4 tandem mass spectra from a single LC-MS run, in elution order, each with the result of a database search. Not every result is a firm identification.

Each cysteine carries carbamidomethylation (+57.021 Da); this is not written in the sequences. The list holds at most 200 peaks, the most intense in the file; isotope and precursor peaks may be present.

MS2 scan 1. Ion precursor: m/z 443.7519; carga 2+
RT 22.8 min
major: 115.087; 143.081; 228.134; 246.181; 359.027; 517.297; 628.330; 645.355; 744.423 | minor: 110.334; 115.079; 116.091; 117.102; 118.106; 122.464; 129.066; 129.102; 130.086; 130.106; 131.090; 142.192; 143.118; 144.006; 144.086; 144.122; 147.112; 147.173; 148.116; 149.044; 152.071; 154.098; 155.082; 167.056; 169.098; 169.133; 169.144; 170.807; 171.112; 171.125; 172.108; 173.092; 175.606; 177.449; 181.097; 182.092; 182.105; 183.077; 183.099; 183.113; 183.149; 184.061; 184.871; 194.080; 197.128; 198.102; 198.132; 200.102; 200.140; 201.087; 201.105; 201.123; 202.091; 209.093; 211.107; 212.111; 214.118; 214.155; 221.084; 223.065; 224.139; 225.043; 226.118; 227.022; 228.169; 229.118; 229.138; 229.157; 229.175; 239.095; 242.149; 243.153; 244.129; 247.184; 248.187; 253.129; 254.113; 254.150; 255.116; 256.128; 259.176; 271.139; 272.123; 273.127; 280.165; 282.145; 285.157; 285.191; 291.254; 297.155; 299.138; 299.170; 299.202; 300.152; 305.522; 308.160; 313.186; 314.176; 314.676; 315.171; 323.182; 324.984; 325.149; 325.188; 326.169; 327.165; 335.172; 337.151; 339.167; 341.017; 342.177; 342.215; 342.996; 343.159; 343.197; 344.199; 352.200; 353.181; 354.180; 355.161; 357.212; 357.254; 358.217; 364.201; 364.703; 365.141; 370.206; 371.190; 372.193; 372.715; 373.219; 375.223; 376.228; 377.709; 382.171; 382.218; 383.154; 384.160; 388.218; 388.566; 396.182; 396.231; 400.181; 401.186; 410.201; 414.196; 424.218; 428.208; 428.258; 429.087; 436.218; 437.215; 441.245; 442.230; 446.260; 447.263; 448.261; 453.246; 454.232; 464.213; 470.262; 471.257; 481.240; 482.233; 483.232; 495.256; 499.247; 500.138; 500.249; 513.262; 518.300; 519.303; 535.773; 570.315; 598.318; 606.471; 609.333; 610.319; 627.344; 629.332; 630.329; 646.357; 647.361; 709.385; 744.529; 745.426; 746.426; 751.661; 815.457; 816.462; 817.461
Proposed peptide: AAVQAAEVK
Match probability: 99%
Alternatives: none in contention
Peak annotations:
a2 115.09
a2 isotope 116.09
y1-18 129.10
y1-17 130.09
y1-18 isotope 130.11
y1-17 isotope 131.09
b2 143.08
internal AV-28 143.12
b2 isotope 144.09
internal AV-28 isotope 144.12
y1 147.11
y1 isotope 148.12
internal AV 171.11
internal QA-28 172.11
internal AE-28 173.09
internal AE-18 183.08
internal QA 200.10
internal VQ-28 200.14
internal AE 201.09
internal QA isotope 201.11
internal EV-28 201.12
internal AE isotope 202.09
internal EV-18 211.11
internal EV-18 isotope 212.11
a3 214.16
b3-18 224.14
internal VQ 228.13
y2-18 228.17
internal EV 229.12
internal VQ isotope 229.14
y2-17 229.16
b3 242.15
b3 isotope 243.15
y2 246.18
y2 isotope 247.18
y2 2nd isotope 248.19
internal AAE-18 254.11
internal AAE-18 isotope 255.12
internal QAA 271.14
internal AAE 272.12
internal AAE isotope 273.13
internal AVQ 299.17
y6-18(2+) 314.18
y6-18(2+) isotope 314.68
y6(2+) 323.18
a4 342.22
b4-18 352.20
b4-17 353.18
y3-18 357.21
y3-18 isotope 358.22
y7-17(2+) 364.20
y7-17(2+) isotope 364.70
b4 370.21
internal AAEV 371.19
internal AAEV isotope 372.19
y7(2+) 372.72
y7(2+) isotope 373.22
y3 375.22
y3 isotope 376.23
internal QAAE 400.18
internal QAAE isotope 401.19
b5-17 424.22
b5 441.25
y4 446.26
y4 isotope 447.26
b6-17 495.26
y5 517.30
y5 isotope 518.30
y5 2nd isotope 519.30
y6-18 627.34
y6-17 628.33
y6-17 isotope 629.33
y6 645.36
y6 isotope 646.36
y6 2nd isotope 647.36
y7 744.42
y7 isotope 745.43
y7 2nd isotope 746.43
y8 815.46
y8 isotope 816.46
y8 2nd isotope 817.46

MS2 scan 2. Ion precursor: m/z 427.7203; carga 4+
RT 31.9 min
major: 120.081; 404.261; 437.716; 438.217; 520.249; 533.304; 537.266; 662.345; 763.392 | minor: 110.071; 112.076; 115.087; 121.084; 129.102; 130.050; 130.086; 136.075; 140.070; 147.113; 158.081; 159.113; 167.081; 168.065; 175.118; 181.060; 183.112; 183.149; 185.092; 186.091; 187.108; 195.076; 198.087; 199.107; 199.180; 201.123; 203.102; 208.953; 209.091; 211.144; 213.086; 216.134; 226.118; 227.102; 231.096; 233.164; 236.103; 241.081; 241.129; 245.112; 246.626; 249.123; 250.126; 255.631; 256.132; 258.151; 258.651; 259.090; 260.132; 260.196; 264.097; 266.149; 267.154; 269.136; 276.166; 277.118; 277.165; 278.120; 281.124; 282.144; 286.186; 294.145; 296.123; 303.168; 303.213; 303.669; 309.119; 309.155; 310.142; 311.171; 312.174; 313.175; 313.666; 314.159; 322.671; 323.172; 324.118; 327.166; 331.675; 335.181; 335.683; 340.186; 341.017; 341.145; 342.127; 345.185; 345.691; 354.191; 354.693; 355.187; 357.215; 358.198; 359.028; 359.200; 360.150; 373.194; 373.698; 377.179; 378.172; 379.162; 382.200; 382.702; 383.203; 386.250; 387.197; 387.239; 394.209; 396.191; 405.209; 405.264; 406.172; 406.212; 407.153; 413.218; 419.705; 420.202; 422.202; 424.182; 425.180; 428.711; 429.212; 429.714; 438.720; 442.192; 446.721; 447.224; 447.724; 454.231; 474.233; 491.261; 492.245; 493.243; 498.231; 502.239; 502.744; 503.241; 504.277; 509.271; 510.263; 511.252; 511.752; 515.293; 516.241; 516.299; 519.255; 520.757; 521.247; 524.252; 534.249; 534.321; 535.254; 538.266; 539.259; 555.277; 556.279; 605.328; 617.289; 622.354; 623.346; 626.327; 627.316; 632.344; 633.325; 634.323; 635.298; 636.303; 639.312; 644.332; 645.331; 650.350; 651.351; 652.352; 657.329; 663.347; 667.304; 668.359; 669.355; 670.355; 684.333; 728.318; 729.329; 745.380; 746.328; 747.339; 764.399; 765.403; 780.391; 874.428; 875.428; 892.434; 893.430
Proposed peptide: LPETNLFETEETRK at M+1
Match probability: 90%
Alternatives: none in contention
Peak annotations:
immonium F 120.08
immonium F isotope 121.08
y1-18 129.10
y1-17 130.09
y1 147.11
a2 183.15
internal PE-28 199.11
internal ET-28 203.10
internal PE-18 209.09
b2 211.14
internal ET-18 213.09
internal PE 227.10
internal ET 231.10
internal EE-18 241.08
internal FE-28 249.12
internal FE-28 isotope 250.13
y4-18(2+) 258.15
y4-18(2+) isotope 258.65
internal EE 259.09
y4(2+) 267.15
internal FE 277.12
internal FE isotope 278.12
y2-17 286.19
y2 303.21
y5-18(2+) 322.67
y5-18(2+) isotope 323.17
y5(2+) 331.68
b3 340.19
y6-18(2+) 373.19
y6-18(2+) isotope 373.70
y6(2+) 382.20
y6(2+) isotope 382.70
y6(2+) 2nd isotope 383.20
y3-18 386.25
internal ETR 387.20
y3 404.26
y3 isotope 405.26
y7-18(2+) 437.72
y7-18(2+) isotope 438.22
y7-18(2+) 2nd isotope 438.72
internal PETN 442.19
y7(2+) 446.72
y7(2+) isotope 447.22
y7(2+) 2nd isotope 447.72
y8-18(2+) 511.25
y8-18(2+) isotope 511.75
y4-18 515.29
internal EETR 516.24
y4-18 isotope 516.30
y4 533.30
b5-18 537.27
b5-18 isotope 538.27
b5 555.28
b5 isotope 556.28
y5-18 644.33
y5-18 isotope 645.33
b6-18 650.35
b6-18 isotope 651.35
b6-18 2nd isotope 652.35
y5 662.35
y5 isotope 663.35
b6 668.36
y6-18 745.38
y6 763.39
y6 isotope 764.40
y6 2nd isotope 765.40
y7-18 874.43
y7-18 isotope 875.43
y7 892.43
y7 isotope 893.43

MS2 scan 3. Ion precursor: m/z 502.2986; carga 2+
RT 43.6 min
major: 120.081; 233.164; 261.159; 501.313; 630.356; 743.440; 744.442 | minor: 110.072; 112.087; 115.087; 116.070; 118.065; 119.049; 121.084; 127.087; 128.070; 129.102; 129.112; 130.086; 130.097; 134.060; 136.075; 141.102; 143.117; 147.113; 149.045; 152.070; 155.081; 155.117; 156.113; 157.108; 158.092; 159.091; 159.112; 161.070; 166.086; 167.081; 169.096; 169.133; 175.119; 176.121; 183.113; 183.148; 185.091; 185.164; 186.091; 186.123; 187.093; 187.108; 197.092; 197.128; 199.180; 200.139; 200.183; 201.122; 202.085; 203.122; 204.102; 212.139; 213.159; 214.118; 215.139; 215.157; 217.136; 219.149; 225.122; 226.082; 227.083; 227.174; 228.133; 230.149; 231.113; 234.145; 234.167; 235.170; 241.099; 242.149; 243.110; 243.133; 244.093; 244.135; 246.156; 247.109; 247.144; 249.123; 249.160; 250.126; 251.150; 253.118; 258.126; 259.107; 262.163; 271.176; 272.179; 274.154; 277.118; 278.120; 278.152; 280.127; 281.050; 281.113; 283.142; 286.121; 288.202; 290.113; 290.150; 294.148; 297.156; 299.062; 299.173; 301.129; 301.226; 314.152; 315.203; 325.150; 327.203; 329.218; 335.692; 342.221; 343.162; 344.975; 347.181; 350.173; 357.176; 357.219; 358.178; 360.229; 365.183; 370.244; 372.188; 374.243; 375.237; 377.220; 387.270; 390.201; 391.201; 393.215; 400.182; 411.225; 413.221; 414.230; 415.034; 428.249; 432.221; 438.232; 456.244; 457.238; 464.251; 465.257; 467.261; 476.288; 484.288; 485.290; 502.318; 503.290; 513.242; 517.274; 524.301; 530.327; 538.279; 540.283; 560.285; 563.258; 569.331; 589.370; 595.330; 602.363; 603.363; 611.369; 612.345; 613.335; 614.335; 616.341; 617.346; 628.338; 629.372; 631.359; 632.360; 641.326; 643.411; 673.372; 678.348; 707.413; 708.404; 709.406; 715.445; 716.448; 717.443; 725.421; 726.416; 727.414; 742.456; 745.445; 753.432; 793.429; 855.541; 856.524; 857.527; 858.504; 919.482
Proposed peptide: FLIQ(deam)NVLR
Match probability: 65%
Alternatives: FLIQN(deam)VLR - 35%
The site of the modification is ambiguous.
Peak annotations (best match):
immonium R-17 112.09
immonium F 120.08
immonium F isotope 121.08
immonium R 129.11
y1-18 157.11
y1-17 158.09
y1 175.12
y1 isotope 176.12
internal VL-28 185.16
internal NV-28 186.12
internal LI-28 199.18
internal LI-28 isotope 200.18
internal VL 213.16
internal NV 214.12
internal IQ(deam)-28 215.14
internal LI 227.17
a2 233.16
a2 isotope 234.17
a2 2nd isotope 235.17
internal IQ(deam) 243.13
internal Q(deam)N 244.09
internal IQ(deam) isotope 244.14
b2 261.16
b2 isotope 262.16
y2-17 271.18
y2-17 isotope 272.18
y2 288.20
internal NVL 327.20
internal Q(deam)NV 343.16
internal IQ(deam)N 357.18
internal IQ(deam)N isotope 358.18
y3-17 370.24
b3 374.24
y3 387.27
internal IQ(deam)NV 456.24
y4-17 484.29
y4-17 isotope 485.29
y5-17 613.34
y5-17 isotope 614.34
y5 630.36
y5 isotope 631.36
y5 2nd isotope 632.36
y6-17 726.42
y6-17 isotope 727.41
y6 743.44
y6 isotope 744.44
y6 2nd isotope 745.45
y7 856.52
y7 isotope 857.53

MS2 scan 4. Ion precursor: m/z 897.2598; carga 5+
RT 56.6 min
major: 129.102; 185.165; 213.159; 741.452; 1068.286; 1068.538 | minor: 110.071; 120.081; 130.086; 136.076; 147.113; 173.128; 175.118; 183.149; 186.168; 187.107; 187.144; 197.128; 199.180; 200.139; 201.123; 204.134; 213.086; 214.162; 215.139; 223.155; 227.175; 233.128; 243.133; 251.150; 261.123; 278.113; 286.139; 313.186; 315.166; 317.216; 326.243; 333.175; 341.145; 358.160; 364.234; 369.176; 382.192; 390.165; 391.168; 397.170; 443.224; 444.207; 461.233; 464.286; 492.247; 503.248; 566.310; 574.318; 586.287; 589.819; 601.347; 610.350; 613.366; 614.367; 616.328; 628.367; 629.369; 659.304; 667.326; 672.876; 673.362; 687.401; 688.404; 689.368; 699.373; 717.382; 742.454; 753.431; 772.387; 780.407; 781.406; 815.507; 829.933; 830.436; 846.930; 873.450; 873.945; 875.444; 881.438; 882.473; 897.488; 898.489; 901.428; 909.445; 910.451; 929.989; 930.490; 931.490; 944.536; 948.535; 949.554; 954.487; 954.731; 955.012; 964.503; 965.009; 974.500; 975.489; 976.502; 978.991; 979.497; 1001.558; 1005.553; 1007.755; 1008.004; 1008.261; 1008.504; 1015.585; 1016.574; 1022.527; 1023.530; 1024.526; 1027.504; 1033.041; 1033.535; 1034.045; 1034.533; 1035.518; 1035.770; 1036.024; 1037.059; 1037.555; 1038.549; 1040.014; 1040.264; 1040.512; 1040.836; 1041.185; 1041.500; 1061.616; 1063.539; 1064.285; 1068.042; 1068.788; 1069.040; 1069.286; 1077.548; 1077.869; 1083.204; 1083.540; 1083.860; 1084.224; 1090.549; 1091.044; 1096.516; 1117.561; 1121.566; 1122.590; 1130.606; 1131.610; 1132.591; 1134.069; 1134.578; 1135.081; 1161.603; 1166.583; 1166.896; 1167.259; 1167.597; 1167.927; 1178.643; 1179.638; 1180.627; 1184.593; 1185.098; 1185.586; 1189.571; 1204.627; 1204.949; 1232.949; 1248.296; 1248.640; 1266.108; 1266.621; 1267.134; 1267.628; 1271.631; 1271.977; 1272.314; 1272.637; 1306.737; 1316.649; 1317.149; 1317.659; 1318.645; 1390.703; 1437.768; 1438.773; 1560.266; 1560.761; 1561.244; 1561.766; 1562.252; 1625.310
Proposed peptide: VILEDVAMLHIKPDQFTYTSDHFETIMKYAEKLIQEGK at M+1
Match probability: 90%
Alternatives: none in contention
Peak annotations:
immonium H 110.07
immonium F 120.08
y1-18 129.10
y1-17 130.09
immonium Y 136.08
y1 147.11
a2 185.17
a2 isotope 186.17
y2-17 187.11
y2 204.13
b2 213.16
b2 isotope 214.16
internal DVA 286.14
y3-18 315.17
b3 326.24
y3 333.18
internal PDQ 341.15
internal LED 358.16
internal LHI 364.23
internal MLH 382.19
y4-18 443.22
y4-17 444.21
y4 461.23
internal KYAE 492.25
y5 574.32
y10(2+) 589.82
y6 687.40
y6 isotope 688.40
y7 815.51
y15-17(2+) 882.47
y8 944.54
y16(2+) 964.50
y16(2+) isotope 965.01
y9 1015.59
y17(2+) 1033.04
y17(2+) isotope 1033.54
y17(2+) 2nd isotope 1034.05
y26(3+) 1040.51
y27(3+) 1083.20
y27(3+) isotope 1083.54
y18(2+) 1090.55
y18(2+) isotope 1091.04
y19(2+) 1134.07
y19(2+) isotope 1134.58
y19(2+) 2nd isotope 1135.08
y10-17 1161.60
y29(3+) 1166.58
y10 1178.64
y10 isotope 1179.64
y20(2+) 1184.59
y20(2+) isotope 1185.10
y21(2+) 1266.11
y32(3+) 1271.63
y11 1306.74
y22(2+) 1316.65
y22(2+) isotope 1317.15
y22(2+) 2nd isotope 1317.66
y12 1437.77
y12 isotope 1438.77
y26(2+) 1560.27
y26(2+) isotope 1560.76

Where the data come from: The sample was obtained from Homo sapiens. Digestion enzyme: trypsin. Precursors were fragmented using HCD.